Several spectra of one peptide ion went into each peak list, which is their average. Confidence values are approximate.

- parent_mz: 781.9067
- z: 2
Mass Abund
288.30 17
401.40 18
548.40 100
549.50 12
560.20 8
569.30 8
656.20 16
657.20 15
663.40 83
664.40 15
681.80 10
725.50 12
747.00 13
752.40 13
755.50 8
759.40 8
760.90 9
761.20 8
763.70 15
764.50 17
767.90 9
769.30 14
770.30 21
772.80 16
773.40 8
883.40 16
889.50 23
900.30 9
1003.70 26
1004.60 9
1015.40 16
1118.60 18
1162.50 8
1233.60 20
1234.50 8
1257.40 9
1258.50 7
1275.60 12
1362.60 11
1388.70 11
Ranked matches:
- ISEDDNLLDFILR (secure, 99%)
Modified residues: none
Molecular formula: C69H111N17O24
Calculated mass: 1561.7988 Da
Backbone bonds with an ion: 11 of 12
Protein: UDP-glucose:glycoprotein glucosyltransferase (gpt1, Q09140)
Position in protein: 623-635
Taxon: Schizosaccharomyces pombe
Fragment annotation: 288.30 [y2] | 401.40 [y3] | 548.40 [y4] | 549.50 [y4 isotope] | 560.20 [b5] | 656.20 [b6-18] | 663.40 [y5] | 664.40 [y5 isotope] | 681.80 [y11(2+)] | 725.50 [y12(2+)] | 759.40 [y6-17] | 769.30 [b7-18] | 770.30 [b7-17] | 772.80 [precursor-18(2+)] | 883.40 [b8-17] | 889.50 [y7] | 900.30 [b8] | 1003.70 [y8] | 1004.60 [y8 isotope] | 1015.40 [b9] | 1118.60 [y9] | 1162.50 [b10] | 1233.60 [y10] | 1234.50 [y10 isotope] | 1275.60 [b11] | 1362.60 [y11] | 1388.70 [b12]

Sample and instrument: The sample analysed here came from Schizosaccharomyces pombe. Fragmentation was carried out by CID. MS2 resolution: low (0.5 m/z tolerance).